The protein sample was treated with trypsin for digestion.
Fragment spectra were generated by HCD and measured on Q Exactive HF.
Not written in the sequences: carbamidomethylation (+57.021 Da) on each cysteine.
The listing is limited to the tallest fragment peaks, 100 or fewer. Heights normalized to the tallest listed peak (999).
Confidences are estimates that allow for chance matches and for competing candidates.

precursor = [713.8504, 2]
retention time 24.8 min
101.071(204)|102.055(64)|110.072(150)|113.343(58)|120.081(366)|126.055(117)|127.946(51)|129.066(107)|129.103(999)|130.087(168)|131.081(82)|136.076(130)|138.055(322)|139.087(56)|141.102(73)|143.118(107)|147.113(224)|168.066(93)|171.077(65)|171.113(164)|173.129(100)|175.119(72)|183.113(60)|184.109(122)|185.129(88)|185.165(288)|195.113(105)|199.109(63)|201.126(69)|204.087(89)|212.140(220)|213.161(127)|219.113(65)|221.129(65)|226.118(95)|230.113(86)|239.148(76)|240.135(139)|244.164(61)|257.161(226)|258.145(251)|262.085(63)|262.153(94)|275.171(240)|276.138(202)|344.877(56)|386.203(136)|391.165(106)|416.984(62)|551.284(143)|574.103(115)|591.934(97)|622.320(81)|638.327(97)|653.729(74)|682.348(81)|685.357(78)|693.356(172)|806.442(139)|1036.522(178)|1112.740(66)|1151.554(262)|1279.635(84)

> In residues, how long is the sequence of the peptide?
A total of 12 residues.

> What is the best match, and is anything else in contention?
M[+15.9949]KDTELAAFEQK (very strong)

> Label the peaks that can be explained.
y1 = 147.113 | y2 = 275.171 | y4 = 551.284 | y5 = 622.320 | y6 = 693.356 | y7 = 806.442 | y9 = 1036.522 | y10 = 1151.554 | b2 = 276.138 | b3 = 391.165 | y1-18 = 129.103 | y1-17 = 130.087 | y2-18 = 257.161 | y2-17 = 258.145 | y3-18 = 386.203 | b2-64 = 212.140 | imm(Q) = 101.071 | imm(E) = 102.055 | imm(F) = 120.081

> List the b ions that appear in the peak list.
b2 and b3.